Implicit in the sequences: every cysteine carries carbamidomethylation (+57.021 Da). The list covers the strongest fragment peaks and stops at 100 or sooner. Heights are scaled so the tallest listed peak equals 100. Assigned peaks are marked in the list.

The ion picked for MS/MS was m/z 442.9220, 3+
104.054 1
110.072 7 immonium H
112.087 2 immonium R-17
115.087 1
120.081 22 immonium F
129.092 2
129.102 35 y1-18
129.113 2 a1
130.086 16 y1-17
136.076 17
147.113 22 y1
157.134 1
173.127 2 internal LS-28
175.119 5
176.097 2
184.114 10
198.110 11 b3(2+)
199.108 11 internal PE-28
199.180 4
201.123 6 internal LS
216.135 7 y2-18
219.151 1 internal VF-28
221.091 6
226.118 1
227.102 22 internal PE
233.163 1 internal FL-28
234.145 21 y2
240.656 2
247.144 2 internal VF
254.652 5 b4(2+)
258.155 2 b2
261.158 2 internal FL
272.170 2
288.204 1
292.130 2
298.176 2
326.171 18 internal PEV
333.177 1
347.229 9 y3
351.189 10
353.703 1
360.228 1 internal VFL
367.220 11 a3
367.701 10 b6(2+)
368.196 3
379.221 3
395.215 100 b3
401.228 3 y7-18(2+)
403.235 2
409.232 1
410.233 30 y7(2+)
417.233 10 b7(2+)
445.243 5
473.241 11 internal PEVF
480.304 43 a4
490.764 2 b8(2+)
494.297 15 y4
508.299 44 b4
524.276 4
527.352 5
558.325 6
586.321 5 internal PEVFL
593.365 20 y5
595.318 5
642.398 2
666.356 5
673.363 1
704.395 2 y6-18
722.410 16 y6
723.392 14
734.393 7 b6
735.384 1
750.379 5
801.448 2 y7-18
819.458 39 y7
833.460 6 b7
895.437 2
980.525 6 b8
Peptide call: RTHLPEVFLSK
Match probability: 0.99
Competing matches: -
Modified residues: none; Molecular formula: C61H99N17O16; Precursor error: -1.1 ppm; Matched intensity: 82%; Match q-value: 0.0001; Protein: Vitamin D-binding protein (GC, P02774); Neutral mass: 1325.744 Da; Stretches of unproven order: R1-T2

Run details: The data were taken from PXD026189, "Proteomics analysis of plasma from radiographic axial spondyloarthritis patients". Sampled organism(s): Homo sapiens. Experimental condition: material: depleted plasma; time: baseline; treatment: none (pre-treatment); clinical group: axial spondyloarthritis, responder. Proteins were proteolysed with trypsin. MS instrument: Q Exactive HF.